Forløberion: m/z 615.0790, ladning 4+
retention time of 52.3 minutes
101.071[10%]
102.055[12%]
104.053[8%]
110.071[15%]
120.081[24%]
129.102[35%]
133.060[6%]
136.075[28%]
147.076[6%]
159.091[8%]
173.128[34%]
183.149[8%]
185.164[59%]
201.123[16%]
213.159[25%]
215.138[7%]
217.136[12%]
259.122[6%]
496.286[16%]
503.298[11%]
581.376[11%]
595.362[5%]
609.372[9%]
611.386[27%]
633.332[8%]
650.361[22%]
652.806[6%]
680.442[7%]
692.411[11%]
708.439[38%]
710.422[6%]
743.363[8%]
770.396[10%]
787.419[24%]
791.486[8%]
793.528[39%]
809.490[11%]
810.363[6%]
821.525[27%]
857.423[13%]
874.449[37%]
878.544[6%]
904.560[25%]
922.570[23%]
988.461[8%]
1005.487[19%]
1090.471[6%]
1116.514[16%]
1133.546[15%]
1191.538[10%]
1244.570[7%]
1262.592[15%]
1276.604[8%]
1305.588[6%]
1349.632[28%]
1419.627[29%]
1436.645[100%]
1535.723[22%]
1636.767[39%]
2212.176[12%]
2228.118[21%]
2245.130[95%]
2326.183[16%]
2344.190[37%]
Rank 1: IVLREPITVSSEQMSHFRTLN, probability 0.99
Modified residues: none; Mass error: +0.9 ppm; Explained intensity: 81%; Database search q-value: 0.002; Stretches of unproven order: L3-E5, R18-L20
Fragment ions:
101.071[10%] [immonium Q]
102.055[12%] [immonium E]
104.053[8%] [immonium M]
110.071[15%] [immonium H]
120.081[24%] [immonium F]
129.102[35%] [?]
133.060[6%] [y1]
136.075[28%] [?]
147.076[6%] [?]
159.091[8%] [?]
173.128[34%] [internal TV-CO]
183.149[8%] [?]
185.164[59%] [a2]
201.123[16%] [internal TV]
213.159[25%] [b2]
215.138[7%] [internal IT]
217.136[12%] [?]
259.122[6%] [?]
496.286[16%] [internal LREP]
503.298[11%] [y4]
581.376[11%] [?]
595.362[5%] [?]
609.372[9%] [?]
611.386[27%] [b5]
633.332[8%] [y5-NH3]
650.361[22%] [y5]
652.806[6%] [?]
680.442[7%] [a6]
692.411[11%] [?]
708.439[38%] [b6]
710.422[6%] [?]
743.363[8%] [?]
770.396[10%] [y6-NH3]
787.419[24%] [y6]
791.486[8%] [?]
793.528[39%] [a7]
809.490[11%] [?]
810.363[6%] [?]
821.525[27%] [b7]
857.423[13%] [y7-NH3]
874.449[37%] [y7]
878.544[6%] [?]
904.560[25%] [b8-H2O]
922.570[23%] [b8]
988.461[8%] [?]
1005.487[19%] [y8]
1090.471[6%] [?]
1116.514[16%] [y9-NH3]
1133.546[15%] [y9]
1191.538[10%] [?]
1244.570[7%] [y10-H2O]
1262.592[15%] [y10]
1276.604[8%] [?]
1305.588[6%] [?]
1349.632[28%] [y11]
1419.627[29%] [y12-NH3]
1436.645[100%] [y12]
1535.723[22%] [y13]
1636.767[39%] [y14]
2212.176[12%] [?]
2228.118[21%] [y19-NH3]
2245.130[95%] [y19]
2326.183[16%] [y20-H2O]
2344.190[37%] [y20]

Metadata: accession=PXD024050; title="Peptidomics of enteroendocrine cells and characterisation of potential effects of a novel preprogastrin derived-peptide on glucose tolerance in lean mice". Source species: Mus musculus. No digest: the peptides were measured without adding a protease. Measured on Q Exactive.